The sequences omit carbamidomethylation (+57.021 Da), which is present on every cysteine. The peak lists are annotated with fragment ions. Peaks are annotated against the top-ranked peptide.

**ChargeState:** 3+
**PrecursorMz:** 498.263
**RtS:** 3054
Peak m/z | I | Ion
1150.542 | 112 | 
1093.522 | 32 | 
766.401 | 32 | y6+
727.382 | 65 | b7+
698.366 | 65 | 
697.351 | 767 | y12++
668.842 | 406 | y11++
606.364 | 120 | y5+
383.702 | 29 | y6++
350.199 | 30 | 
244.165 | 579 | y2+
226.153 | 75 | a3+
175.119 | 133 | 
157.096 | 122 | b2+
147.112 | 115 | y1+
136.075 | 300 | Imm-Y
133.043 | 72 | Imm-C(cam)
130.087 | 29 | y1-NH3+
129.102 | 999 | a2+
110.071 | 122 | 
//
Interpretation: VGPRPGYCAYKPK
ID confidence: almost certain, 99%
Mods: only the fixed ones
Calculated monoisotopic mass: 1491.7657 Da
Intensity explained: 88%
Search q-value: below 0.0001
Protein: Fe-S-oxidoreductase (PP_5042, Q88CY7)
Taxon: Pseudomonas putida
Precursor neutral mass: 1491.767 Da
Residues whose order the peaks leave open: P3-Y7, A9-K11

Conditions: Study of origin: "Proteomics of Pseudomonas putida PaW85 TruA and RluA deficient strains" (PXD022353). Species sampled: Pseudomonas putida KT2440. Sample conditions: strain: PaW85 (KT2440 isogenic); material: whole cells; genotype: rluA deletion; medium: M9 glucose + casamino acids; time: mid-log phase. The peptides result from digestion with trypsin. Instrument | LTQ Orbitrap XL.